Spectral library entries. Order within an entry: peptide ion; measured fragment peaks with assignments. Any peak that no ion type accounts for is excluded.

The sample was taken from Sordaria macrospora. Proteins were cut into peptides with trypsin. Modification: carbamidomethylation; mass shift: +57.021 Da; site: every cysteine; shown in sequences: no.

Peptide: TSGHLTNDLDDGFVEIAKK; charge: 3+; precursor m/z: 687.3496
(147.113, 10%) <y1>
(161.092, 7%) <a2>
(189.087, 6%) <b2>
(200.139, 12%) <int. AK>
(201.123, 11%) <int. DL-28>
(229.118, 14%) <int. DL>
(231.061, 4%) <int. DD>
(275.208, 13%) <y2>
(288.083, 4%) <int. DDG>
(320.123, 4%) <int. DGF>
(342.205, 4%) <int. VEI>
(344.223, 5%) <y6(2+)>
(346.245, 19%) <y3>
(355.172, 7%) <a4>
(383.167, 14%) <b4>
(413.239, 4%) <int. VEIA>
(413.688, 24%) <b8(2+)>
(446.269, 10%) <y8(2+)>
(459.330, 20%) <y4>
(468.259, 5%) <a5>
(496.251, 22%) <b5>
(503.782, 8%) <y9(2+)>
(527.744, 4%) <b10(2+)>
(561.292, 7%) <y10(2+)>
(570.362, 7%) <y5-18>
(579.287, 5%) <b6-18>
(588.372, 45%) <y5>
(597.299, 11%) <b6>
(613.768, 6%) <b12(2+)>
(711.345, 9%) <b7>
(782.892, 5%) <y14(2+)>
(808.359, 20%) <b8-18>
(809.343, 10%) <b8-17>
(826.369, 100%) <b8>
(834.510, 20%) <y7>
(839.439, 5%) <y15(2+)>
(891.529, 39%) <y8>
(911.462, 12%) <a9>
(921.434, 4%) <b9-18>
(939.452, 12%) <b9>
(1006.558, 42%) <y9>
(1036.460, 5%) <b10-18>
(1054.482, 14%) <b10>
(1103.576, 10%) <y10-18>
(1121.585, 70%) <y10>
(1169.516, 8%) <b11>
(1208.526, 7%) <b12-18>
(1226.529, 36%) <b12>
(1234.673, 5%) <y11>
(1373.597, 11%) <b13>
Probability: 0.99

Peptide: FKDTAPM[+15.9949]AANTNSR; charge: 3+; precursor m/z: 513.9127
(120.081, 26%) <Imm-F>
(158.093, 3%) <y1-17>
(175.119, 5%) <y1>
(199.071, 7%) <int. DT-18>
(217.081, 2%) <int. DT>
(244.129, 2%) <int. KD>
(245.096, 22%) <int. PM[+15.9949]>
(262.150, 3%) <y2>
(276.171, 7%) <b2>
(316.133, 7%) <int. APM[+15.9949]>
(321.664, 4%) <b6-18(2+)>
(330.670, 13%) <b6(2+)>
(359.167, 4%) <y3-17>
(376.194, 9%) <y3>
(387.168, 4%) <int. APM[+15.9949]A>
(391.197, 4%) <b3>
(404.188, 5%) <b7(2+)>
(416.213, 5%) <int. KDTA>
(457.228, 7%) <y9-64(2+)>
(460.217, 2%) <y4-17>
(477.241, 26%) <y4>
(489.228, 11%) <y9(2+)>
(535.284, 4%) <a5>
(545.273, 7%) <b5-18>
(563.283, 36%) <b5>
(573.273, 9%) <y5-18>
(574.260, 15%) <y5-17>
(591.285, 100%) <y5>
(644.312, 3%) <y6-18>
(645.294, 8%) <y6-17>
(662.322, 53%) <y6>
(715.348, 4%) <y7-18>
(716.332, 13%) <y7-17>
(733.359, 72%) <y7>
(789.357, 2%) <b7-18>
(807.373, 13%) <b7>
(816.397, 10%) <y8-64>
(878.402, 6%) <b8>
(880.394, 9%) <y8>
(913.448, 8%) <y9-64>
(977.437, 2%) <y9>
Probability: 0.95

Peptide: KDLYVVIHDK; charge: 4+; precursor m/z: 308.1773
(86.096, 40%) <Imm-L/I>
(101.109, 4%) <a1>
(110.072, 16%) <Imm-H>
(129.102, 25%) <y1-18>
(130.087, 4%) <y1-17>
(136.076, 100%) <Imm-Y>
(147.114, 5%) <y1>
(171.149, 30%) <int. VV-28>
(199.146, 7%) <int. VV>
(226.119, 16%) <b2-18>
(227.103, 6%) <b2-17>
(244.129, 21%) <b2>
(251.151, 18%) <int. IH>
(253.093, 19%) <int. HD>
(262.140, 11%) <y2>
(339.202, 12%) <b3-18>
(357.213, 30%) <b3>
(366.177, 7%) <int. IHD>
(399.199, 34%) <y3>
(512.282, 41%) <y4>
(611.349, 24%) <y5>
Probability: 0.99

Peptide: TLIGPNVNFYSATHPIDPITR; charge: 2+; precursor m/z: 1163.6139
(187.144, 8%) <a2>
(212.103, 2%) <int. PN>
(215.138, 8%) <b2>
(269.124, 2%) <int. GPN>
(276.166, 1%) <y2>
(311.170, 2%) <int. PNV>
(368.191, 3%) <int. GPNV>
(469.276, 2%) <y4-17>
(486.303, 100%) <y4>
(601.326, 6%) <y5>
(695.403, 4%) <b7>
(811.466, 52%) <y7>
(939.487, 2%) <b9-17>
(948.521, 15%) <y8>
(971.482, 2%) <y17(2+)>
(999.999, 4%) <y18(2+)>
(1049.568, 9%) <y9>
(1120.603, 8%) <y10>
(1155.099, 2%) <parent-17(2+)>
(1207.638, 15%) <y11>
(1361.674, 1%) <b13-17>
(1370.711, 14%) <y12>
(1497.722, 3%) <b14-18>
(1515.761, 4%) <b14>
(1516.752, 7%) <b14 M+1>
(1517.767, 9%) <y13>
(1631.815, 17%) <y14>
(1730.885, 2%) <y15>
(1731.888, 4%) <y15 M+1>
(1823.871, 2%) <b17-17>
(1840.912, 21%) <b17>
(1844.919, 2%) <y16>
(1942.000, 4%) <y17>
(1981.975, 2%) <y18-17>
(1998.990, 8%) <y18>
(2112.077, 1%) <y19>
Probability: 0.99

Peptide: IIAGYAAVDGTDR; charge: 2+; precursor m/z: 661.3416
(136.076, 10%) <Imm-Y>
(157.133, 1%) <int. IA-28>
(175.119, 12%) <y1>
(185.128, 3%) <int. IA>
(199.180, 70%) <a2>
(221.090, 1%) <int. GY>
(227.175, 33%) <b2>
(242.149, 3%) <int. IAG>
(290.147, 1%) <y2>
(292.129, 10%) <int. AGY>
(298.212, 4%) <b3>
(355.234, 4%) <b4>
(363.165, 8%) <int. AGYA>
(405.212, 7%) <int. IAGY>
(448.213, 37%) <y4>
(563.240, 13%) <y5>
(733.345, 32%) <y7>
(804.383, 43%) <y8>
(967.448, 15%) <y9>
(1024.466, 42%) <y10>
(1077.485, 2%) <y11-18>
(1095.505, 100%) <y11>
(1208.577, 3%) <y12>
Probability: 0.99